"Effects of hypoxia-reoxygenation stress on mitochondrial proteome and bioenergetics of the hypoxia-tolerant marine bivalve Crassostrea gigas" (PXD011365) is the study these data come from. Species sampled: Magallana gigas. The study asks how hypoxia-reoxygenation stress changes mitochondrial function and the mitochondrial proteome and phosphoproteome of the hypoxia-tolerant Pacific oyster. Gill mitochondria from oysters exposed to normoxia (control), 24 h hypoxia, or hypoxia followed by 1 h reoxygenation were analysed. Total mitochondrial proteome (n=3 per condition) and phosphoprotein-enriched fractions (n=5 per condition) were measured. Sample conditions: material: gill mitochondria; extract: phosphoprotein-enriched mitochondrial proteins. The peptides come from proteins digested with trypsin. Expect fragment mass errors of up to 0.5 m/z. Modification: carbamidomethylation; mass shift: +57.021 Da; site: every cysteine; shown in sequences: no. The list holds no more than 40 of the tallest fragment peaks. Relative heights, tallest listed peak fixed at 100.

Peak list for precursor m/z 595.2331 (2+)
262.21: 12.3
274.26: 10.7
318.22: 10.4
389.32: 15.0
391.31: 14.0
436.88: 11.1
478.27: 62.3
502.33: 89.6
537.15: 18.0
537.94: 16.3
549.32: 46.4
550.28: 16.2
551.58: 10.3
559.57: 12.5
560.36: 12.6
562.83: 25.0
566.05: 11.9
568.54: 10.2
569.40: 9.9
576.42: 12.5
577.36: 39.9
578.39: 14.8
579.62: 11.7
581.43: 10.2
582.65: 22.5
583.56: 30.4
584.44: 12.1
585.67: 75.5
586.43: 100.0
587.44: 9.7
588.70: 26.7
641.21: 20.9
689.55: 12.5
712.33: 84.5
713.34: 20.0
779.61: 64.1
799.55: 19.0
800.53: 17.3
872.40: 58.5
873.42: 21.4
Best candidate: DAMCYASESR (prob. 0.99)
Theoretical neutral mass: 1188.4540 Da
Precursor mass error: -1.9 ppm
Explained intensity: 50%
Backbone bonds with an ion: 6 of 9
Neutral mass: 1188.452 Da
Order not shown by the fragments: D1-A2, C4-Y5, S9-R10
Ion assignments:
262.21: 12.3 [y2+]
274.26: 10.7 [?]
318.22: 10.4 [b3+]
389.32: 15.0 [?]
391.31: 14.0 [y3+]
436.88: 11.1 [y7++]
478.27: 62.3 [y4+]
502.33: 89.6 [y8++]
537.15: 18.0 [?]
537.94: 16.3 [?]
549.32: 46.4 [y5+]
550.28: 16.2 [y5+ isotope]
551.58: 10.3 [?]
559.57: 12.5 [?]
560.36: 12.6 [?]
562.83: 25.0 [?]
566.05: 11.9 [?]
568.54: 10.2 [?]
569.40: 9.9 [?]
576.42: 12.5 [?]
577.36: 39.9 [?]
578.39: 14.8 [?]
579.62: 11.7 [?]
581.43: 10.2 [?]
582.65: 22.5 [?]
583.56: 30.4 [?]
584.44: 12.1 [?]
585.67: 75.5 [?]
586.43: 100.0 [parent-H2O++]
587.44: 9.7 [?]
588.70: 26.7 [?]
641.21: 20.9 [b5+]
689.55: 12.5 [?]
712.33: 84.5 [y6+ or b6+]
713.34: 20.0 [?]
779.61: 64.1 [?]
799.55: 19.0 [?]
800.53: 17.3 [?]
872.40: 58.5 [y7+]
873.42: 21.4 [y7+ isotope]